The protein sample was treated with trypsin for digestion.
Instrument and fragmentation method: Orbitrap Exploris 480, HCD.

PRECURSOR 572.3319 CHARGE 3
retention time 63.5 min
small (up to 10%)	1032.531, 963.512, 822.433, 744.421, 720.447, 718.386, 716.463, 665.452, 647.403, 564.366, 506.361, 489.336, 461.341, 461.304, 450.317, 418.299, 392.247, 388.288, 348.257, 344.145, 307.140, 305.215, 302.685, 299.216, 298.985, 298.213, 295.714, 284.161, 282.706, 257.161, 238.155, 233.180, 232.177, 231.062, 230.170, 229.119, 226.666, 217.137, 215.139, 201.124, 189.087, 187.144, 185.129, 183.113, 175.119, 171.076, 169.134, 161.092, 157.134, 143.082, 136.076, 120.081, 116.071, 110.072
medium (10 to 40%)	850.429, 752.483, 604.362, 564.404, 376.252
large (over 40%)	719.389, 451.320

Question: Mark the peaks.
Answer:
y1: 451.320
y2: 564.404
y2²⁺: 282.706
y3: 665.452
y4: 752.483
b1: 376.252
b2: 489.336
b3: 604.362
b4: 719.389
b5: 850.429
b6: 963.512
b7-H2O: 1032.531
a1: 348.257
a2: 461.341
a5: 822.433
int ST-CO: 161.092
int ST-H2O: 171.076
int IS-H2O: 183.113
int TL-CO: 187.144
int ST: 189.087
int IS: 201.124
int TL: 215.139
int LD: 229.119
int DD: 231.062
int LDD: 344.145
tag ion: 305.215

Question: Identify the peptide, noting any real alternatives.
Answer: (+304.21)-ALDDMISTLK(+304.21) [99%]

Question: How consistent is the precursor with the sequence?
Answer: Calculated m/z: 572.3350; error: -5.4 ppm.

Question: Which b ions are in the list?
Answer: b1, b2, b3, b4, b5 and b6.

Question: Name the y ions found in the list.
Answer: y1, y2, y3 and y4.